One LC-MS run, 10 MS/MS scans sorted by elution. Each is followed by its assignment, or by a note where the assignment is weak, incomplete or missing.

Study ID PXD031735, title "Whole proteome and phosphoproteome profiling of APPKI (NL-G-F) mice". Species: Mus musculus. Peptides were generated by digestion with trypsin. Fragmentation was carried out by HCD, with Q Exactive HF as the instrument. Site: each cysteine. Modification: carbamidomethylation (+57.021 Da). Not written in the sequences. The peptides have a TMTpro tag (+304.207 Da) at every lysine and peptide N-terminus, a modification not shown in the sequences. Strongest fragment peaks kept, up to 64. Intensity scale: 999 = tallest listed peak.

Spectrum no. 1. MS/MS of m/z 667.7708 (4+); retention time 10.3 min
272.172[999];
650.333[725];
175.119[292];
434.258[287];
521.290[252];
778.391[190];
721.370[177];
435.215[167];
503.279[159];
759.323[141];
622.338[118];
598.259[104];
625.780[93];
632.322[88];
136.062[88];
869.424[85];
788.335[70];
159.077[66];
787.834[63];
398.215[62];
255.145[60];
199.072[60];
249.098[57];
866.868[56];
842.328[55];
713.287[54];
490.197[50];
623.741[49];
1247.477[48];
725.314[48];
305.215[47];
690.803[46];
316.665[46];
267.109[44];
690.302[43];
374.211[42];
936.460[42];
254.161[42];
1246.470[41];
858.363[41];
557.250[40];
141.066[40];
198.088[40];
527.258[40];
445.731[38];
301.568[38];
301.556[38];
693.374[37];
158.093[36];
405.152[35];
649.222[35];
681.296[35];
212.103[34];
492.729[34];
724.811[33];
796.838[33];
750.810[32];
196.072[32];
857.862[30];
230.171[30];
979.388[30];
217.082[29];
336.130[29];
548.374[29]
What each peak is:
- 175.12: y1 +R
- 272.17: y2 +P
- 434.26: b1 +E
- 521.29: b2 +S
- 650.33: b3 +E
- 721.37: b4 +A
- 778.39: b5 +G
- 936.46: b7 +TG
- 158.09: y1-NH3
- 254.16: y2-H2O
- 255.15: y2-NH3
- 398.22: y4-H3PO4
- 527.26: y5-H3PO4
- 869.42: y8-H3PO4
- 435.22: y8-H3PO4++
- 492.73: y9-H3PO4++
- 557.25: y10-H3PO4++
- 625.78: y11-H3PO4++
- 690.30: y12-H3PO4++
- 503.28: b2-H2O
- 632.32: b3-H2O
- 622.34: a3
- 693.37: a4
- 141.07: int. GT-H2O
- 159.08: int. GT
- 199.07: int. SE-H2O
- 217.08: int. SE
- 249.10: int. EH-H2O
- 267.11: int. EH
- 305.22: tag ion
- 690.80: y12-H3PO4++ iso1
Top candidate: ESEAGTGSS(+79.97)EHEDGEREGS(+79.97)PR as its M+1 isotope (prob. 65%); else ESEAGTGS(+79.97)SEHEDGEREGS(+79.97)PR as its M+1 isotope (prob. 30%)
The site of the modification is ambiguous.

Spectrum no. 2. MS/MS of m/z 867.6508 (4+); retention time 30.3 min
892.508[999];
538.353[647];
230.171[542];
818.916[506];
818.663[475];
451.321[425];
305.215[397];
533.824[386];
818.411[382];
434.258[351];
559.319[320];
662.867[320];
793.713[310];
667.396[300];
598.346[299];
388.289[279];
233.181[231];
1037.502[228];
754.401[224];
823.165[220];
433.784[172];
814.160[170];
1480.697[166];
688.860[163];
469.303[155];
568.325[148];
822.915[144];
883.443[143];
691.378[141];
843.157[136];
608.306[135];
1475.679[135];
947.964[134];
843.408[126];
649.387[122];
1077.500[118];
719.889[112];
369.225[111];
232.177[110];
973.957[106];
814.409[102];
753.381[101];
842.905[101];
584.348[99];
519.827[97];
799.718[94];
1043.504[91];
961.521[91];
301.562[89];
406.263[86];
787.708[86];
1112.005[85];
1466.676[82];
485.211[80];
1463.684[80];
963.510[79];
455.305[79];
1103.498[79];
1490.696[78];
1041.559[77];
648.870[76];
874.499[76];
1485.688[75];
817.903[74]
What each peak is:
- 451.32: y1 +K
- 538.35: y2 +S
- 667.40: y3 +E
- 892.51: y5 +PQ
- 608.31: y7++ +RS(+79.97)
- 434.26: b1 +E
- 433.78: b2++ +K
- 469.30: b3++ +A
- 533.82: b4++ +E
- 598.35: b5++ +E
- 662.87: b6++ +E
- 691.38: b7++ +G
- 719.89: b8++ +G
- 649.39: y3-H2O
- 874.50: y5-H2O
- 961.52: y6-H3PO4
- 559.32: y7-H3PO4++
- 688.86: y10-H3PO4++
- 753.38: y11-H3PO4++
- 817.90: y12-H3PO4++
- 754.40: b9-H3PO4++
- 818.92: b10-H3PO4++
- 883.44: b11-H3PO4++
- 947.96: b12-H3PO4++
- 1077.50: b15-H3PO4++
- 406.26: a1
- 842.91: precursor-H3PO4++++
- 305.22: tag ion
- 818.41: y12-H3PO4++ iso1
- 843.16: precursor-H3PO4++++ iso1
- 843.41: precursor-H3PO4++++ iso2
Top candidate: EKAEEEGGS(+79.97)EEEGSDRS(+79.97)PQESK as its M+1 isotope (prob. 98%)

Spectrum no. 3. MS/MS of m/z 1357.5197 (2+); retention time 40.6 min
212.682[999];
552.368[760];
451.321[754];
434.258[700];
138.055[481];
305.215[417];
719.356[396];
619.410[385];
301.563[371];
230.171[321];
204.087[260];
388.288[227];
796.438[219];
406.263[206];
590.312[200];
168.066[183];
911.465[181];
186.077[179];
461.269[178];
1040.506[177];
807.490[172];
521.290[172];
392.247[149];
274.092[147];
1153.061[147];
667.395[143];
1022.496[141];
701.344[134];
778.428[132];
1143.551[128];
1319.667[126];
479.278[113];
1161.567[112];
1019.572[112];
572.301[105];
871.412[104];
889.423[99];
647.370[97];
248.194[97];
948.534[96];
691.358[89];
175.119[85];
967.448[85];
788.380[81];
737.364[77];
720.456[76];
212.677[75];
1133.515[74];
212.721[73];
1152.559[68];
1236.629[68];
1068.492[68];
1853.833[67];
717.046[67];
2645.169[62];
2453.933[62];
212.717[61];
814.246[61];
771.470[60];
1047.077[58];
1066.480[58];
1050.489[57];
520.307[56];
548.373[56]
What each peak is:
- 451.32: y1 +K
- 552.37: y2 +T
- 667.40: y3 +D
- 796.44: y4 +E
- 911.47: y5 +D
- 1040.51: y6 +E
- 434.26: b1 +E
- 521.29: b2 +S
- 737.36: b4 +SE
- 778.43: y4-H2O
- 1022.50: y6-H2O
- 1236.63: y8-H3PO4
- 590.31: b3-H2O
- 719.36: b4-H2O
- 406.26: a1
- 305.22: tag ion
Top candidate: ESSES(+79.97)T(+79.97)NT(+79.97)T(+79.97)IEDEDTK (prob. 85%)

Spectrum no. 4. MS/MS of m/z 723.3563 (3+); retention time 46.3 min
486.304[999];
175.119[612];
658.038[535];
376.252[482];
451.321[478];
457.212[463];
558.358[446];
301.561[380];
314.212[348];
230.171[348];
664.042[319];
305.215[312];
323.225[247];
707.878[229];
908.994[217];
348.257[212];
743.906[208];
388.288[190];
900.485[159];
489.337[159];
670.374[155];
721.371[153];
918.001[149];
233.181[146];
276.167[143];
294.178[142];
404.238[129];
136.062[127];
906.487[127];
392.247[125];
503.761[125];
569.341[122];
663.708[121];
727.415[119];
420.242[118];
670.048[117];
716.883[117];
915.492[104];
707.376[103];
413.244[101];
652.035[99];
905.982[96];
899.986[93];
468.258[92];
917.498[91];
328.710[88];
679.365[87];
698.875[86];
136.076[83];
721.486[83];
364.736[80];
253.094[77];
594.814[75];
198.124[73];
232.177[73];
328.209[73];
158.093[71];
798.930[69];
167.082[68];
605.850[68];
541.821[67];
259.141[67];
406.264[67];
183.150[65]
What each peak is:
- 175.12: y1 +R
- 276.17: y2 +T
- 486.30: y4 +PL
- 376.25: b1 +A
- 489.34: b2 +I
- 158.09: y1-NH3
- 259.14: y2-NH3
- 569.34: y5-H3PO4
- 707.38: y14-H3PO4++
- 558.36: b3-H3PO4
- 348.26: a1
- 305.22: tag ion
- 707.88: y14-H3PO4++ iso1
Top candidate: AIS(+79.97)PTSATSSGRT(+79.97)PLTR as its M+1 isotope (prob. 75%)

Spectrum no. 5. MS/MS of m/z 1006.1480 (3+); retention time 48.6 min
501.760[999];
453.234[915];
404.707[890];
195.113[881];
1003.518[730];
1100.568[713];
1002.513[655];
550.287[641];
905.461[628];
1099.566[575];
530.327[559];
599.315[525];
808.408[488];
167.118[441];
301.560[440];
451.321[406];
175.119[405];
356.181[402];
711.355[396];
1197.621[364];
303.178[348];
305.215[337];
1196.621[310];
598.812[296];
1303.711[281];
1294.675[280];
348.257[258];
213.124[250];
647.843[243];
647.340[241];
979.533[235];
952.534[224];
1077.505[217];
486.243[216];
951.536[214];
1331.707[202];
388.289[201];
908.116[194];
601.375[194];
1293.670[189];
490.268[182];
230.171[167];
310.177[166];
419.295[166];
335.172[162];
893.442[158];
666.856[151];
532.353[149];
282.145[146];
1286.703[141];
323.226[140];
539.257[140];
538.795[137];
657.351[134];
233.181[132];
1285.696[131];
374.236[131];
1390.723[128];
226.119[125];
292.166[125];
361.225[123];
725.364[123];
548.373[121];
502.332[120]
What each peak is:
- 175.12: y1 +R
- 303.18: y2 +Q
- 532.35: b2 +AR
- 1077.51: b7
- 539.26: b7++
- 486.24: y5-H3PO4
- 711.36: y7-H3PO4
- 356.18: y7-H3PO4++
- 808.41: y8-H3PO4
- 404.71: y8-H3PO4++
- 905.46: y9-H3PO4
- 453.23: y9-H3PO4++
- 1002.51: y10-H3PO4
- 501.76: y10-H3PO4++
- 1099.57: y11-H3PO4
- 550.29: y11-H3PO4++
- 1196.62: y12-H3PO4
- 598.81: y12-H3PO4++
- 1293.67: y13-H3PO4
- 647.34: y13-H3PO4++
- 1390.72: y14-H3PO4
- 601.38: b3-H3PO4
- 979.53: b7-H3PO4
- 490.27: b7-H3PO4++
- 538.80: b8-H3PO4++
- 1331.71: b11-H3PO4
- 348.26: a1
- 167.12: int. PP-CO
- 195.11: int. PP
- 226.12: int. PQ
- 282.15: int. PPS
- 292.17: int. PPP
- 305.22: tag ion
- 599.32: y12-H3PO4++ iso1
- 647.84: y13-H3PO4++ iso1
- 1003.52: y10-H3PO4 iso1
- 1100.57: y11-H3PO4 iso1
- 1197.62: y12-H3PO4 iso1
- 1294.68: y13-H3PO4 iso1
Top candidate: ARS(+79.97)SYGAPPSAPPPPPPPPPQGGS(+79.97)QR as its M+2 isotope (prob. 70%); else ARSS(+79.97)YGAPPSAPPPPPPPPPQGGS(+79.97)QR as its M+2 isotope (prob. 25%)
The site of the modification is ambiguous.

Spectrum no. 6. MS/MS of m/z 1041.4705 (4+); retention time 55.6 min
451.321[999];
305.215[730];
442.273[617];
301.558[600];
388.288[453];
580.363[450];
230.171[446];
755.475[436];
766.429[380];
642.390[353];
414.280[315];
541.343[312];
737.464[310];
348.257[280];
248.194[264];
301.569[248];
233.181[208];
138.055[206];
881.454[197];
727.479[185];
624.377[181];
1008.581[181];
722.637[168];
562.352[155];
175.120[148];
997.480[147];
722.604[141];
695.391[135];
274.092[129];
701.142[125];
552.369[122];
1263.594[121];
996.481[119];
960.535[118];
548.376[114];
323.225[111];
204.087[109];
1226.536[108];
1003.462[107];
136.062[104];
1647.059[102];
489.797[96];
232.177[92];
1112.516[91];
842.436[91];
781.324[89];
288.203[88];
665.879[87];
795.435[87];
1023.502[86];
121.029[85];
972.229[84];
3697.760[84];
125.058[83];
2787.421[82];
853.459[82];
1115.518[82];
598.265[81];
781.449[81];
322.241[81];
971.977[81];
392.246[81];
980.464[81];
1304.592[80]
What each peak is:
- 451.32: y1 +K
- 580.36: y2 +E
- 695.39: y3 +D
- 766.43: y4 +A
- 881.45: y5 +D
- 996.48: y6 +D
- 1226.54: y8 +DD
- 442.27: b1 +H
- 541.34: b2 +V
- 642.39: b3 +T
- 755.48: b4 +L
- 562.35: y2-H2O
- 624.38: b3-H2O
- 737.46: b4-H2O
- 1008.58: b7-H3PO4
- 414.28: a1
- 727.48: a4
- 305.22: tag ion
- 997.48: y6 iso1
Top candidate: HVTLPSS(+79.97)PRSNT(+79.97)PM(+15.99)GDKDDDDDDDADEK as its M+2 isotope (prob. 50%); else HVTLPSS(+79.97)PRS(+79.97)NTPM(+15.99)GDKDDDDDDDADEK as its M+2 isotope (prob. 20%); else HVTLPS(+79.97)SPRSNT(+79.97)PM(+15.99)GDKDDDDDDDADEK as its M+2 isotope (prob. 5%); else HVTLPSSPRS(+79.97)NT(+79.97)PM(+15.99)GDKDDDDDDDADEK as its M+2 isotope (prob. 5%)
The site of the modification is ambiguous.

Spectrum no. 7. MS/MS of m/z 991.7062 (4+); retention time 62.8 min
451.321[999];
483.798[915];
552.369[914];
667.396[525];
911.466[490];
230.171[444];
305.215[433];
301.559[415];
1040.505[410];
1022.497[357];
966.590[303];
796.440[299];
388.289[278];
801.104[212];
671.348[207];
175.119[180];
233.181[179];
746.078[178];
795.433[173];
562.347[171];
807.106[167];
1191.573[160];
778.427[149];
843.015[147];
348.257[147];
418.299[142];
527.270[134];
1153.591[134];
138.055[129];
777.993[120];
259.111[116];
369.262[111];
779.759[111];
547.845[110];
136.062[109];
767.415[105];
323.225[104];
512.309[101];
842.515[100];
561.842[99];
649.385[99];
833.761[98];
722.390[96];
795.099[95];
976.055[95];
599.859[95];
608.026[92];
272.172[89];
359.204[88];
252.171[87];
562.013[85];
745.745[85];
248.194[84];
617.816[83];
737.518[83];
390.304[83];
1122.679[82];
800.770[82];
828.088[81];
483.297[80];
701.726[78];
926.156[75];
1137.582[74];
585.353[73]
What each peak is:
- 451.32: y1 +K
- 552.37: y2 +T
- 667.40: y3 +D
- 796.44: y4 +E
- 911.47: y5 +D
- 1040.51: y6 +E
- 1153.59: y7 +I
- 737.52: b1 +K
- 369.26: b1++
- 966.59: b3 +ND
- 483.80: b3++
- 512.31: b4++ +G
- 1122.68: b5 +V
- 561.84: b5++
- 777.99: b6++ +K
- 842.52: b7++ +E
- 562.01: b7+++
- 649.39: y3-H2O
- 778.43: y4-H2O
- 1022.50: y6-H2O
- 305.22: tag ion
- 562.35: b7+++ iso1
- 843.02: b7++ iso1
Top candidate: KNDGVKES(+79.97)S(+79.97)ES(+79.97)T(+79.97)NTTIEDEDTK (prob. 15%); else KNDGVKES(+79.97)S(+79.97)ES(+79.97)TNT(+79.97)TIEDEDTK (prob. 10%); else KNDGVKESS(+79.97)ES(+79.97)T(+79.97)NT(+79.97)TIEDEDTK (prob. 10%); else KNDGVKES(+79.97)S(+79.97)EST(+79.97)NT(+79.97)TIEDEDTK (prob. 10%)
The site of the modification is ambiguous.

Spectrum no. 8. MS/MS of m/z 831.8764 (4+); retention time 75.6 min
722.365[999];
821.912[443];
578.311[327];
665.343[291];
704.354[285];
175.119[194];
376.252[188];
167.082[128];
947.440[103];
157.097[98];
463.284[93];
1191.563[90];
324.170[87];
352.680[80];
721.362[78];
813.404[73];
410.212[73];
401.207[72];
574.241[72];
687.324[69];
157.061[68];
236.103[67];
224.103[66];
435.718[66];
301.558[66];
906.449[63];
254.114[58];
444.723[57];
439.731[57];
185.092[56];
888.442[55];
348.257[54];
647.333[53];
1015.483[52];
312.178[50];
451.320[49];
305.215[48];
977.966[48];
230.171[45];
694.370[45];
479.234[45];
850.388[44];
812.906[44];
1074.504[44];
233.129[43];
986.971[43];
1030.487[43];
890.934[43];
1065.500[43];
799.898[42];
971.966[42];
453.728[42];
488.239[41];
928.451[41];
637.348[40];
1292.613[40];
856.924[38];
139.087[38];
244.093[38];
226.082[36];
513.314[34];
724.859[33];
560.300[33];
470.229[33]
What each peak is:
- 175.12: y1 +R
- 312.18: y2 +H
- 376.25: b1 +A
- 463.28: b2 +S
- 578.31: b3 +D
- 665.34: b4 +S
- 722.37: b5 +G
- 906.45: b7 +PS
- 928.45: y7-H3PO4
- 560.30: b3-H2O
- 647.33: b4-H2O
- 704.35: b5-H2O
- 888.44: b7-H2O
- 348.26: a1
- 637.35: a4
- 694.37: a5
- 157.10: int. PS-CO
- 167.08: int. PS-H2O
- 185.09: int. PS
- 305.22: tag ion
Top candidate: ASDSGPSSSSSSSSSPPRTPFPYIT(+79.97)CHR as its M+1 isotope (prob. 35%); else ASDSGPSS(+79.97)SSSSSSSPPRTPFPYITCHR as its M+1 isotope (prob. 10%); else ASDSGPSSSSSSSSS(+79.97)PPRTPFPYITCHR as its M+1 isotope (prob. 10%); else ASDSGPSSSSSSSSSPPRT(+79.97)PFPYITCHR as its M+1 isotope (prob. 5%)
The site of the modification is ambiguous.

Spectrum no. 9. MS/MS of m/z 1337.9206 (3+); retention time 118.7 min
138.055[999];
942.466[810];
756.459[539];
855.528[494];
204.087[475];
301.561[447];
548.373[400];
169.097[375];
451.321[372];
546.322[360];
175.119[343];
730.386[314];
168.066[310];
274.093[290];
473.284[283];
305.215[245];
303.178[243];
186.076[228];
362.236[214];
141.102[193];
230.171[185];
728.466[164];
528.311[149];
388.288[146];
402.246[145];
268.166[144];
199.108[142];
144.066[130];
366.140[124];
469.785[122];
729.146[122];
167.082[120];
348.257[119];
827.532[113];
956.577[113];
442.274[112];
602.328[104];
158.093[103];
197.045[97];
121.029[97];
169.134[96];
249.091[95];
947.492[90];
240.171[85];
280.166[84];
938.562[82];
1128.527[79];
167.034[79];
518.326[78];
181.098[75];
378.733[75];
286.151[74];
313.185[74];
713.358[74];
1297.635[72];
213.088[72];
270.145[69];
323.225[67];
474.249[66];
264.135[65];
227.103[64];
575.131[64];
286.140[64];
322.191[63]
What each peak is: none
Top candidate: no confident match

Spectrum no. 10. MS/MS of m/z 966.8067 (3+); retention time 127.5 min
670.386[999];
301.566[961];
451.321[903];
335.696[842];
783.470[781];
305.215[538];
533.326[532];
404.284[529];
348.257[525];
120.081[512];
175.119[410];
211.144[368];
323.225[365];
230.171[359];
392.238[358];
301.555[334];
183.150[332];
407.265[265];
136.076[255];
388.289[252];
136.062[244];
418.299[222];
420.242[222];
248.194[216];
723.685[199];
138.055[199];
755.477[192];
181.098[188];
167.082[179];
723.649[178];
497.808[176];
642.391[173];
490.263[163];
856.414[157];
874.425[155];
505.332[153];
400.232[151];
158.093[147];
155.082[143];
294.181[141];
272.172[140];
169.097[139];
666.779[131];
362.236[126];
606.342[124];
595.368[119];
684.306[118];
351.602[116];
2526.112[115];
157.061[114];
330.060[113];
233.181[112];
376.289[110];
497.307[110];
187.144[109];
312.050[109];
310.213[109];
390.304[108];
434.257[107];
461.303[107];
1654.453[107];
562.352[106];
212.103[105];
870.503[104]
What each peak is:
- 175.12: y1 +R
- 490.26: y4 +LSD
- 404.28: b1 +V
- 533.33: b2 +E
- 670.39: b3 +H
- 335.70: b3++
- 783.47: b4 +L
- 392.24: b4++
- 497.31: b6++ +PL
- 158.09: y1-NH3
- 874.43: y8-H3PO4
- 595.37: b8-H3PO4++
- 376.29: a1
- 505.33: a2
- 642.39: a3
- 755.48: a4
- 305.22: tag ion
- 497.81: b6++ iso1
Top candidate: VEHLPLLT(+79.97)IEPPSDS(+79.97)SVELSDR as its M+1 isotope (prob. 45%); else VEHLPLLT(+79.97)IEPPSDSS(+79.97)VELSDR as its M+1 isotope (prob. 40%)
The site of the modification is ambiguous.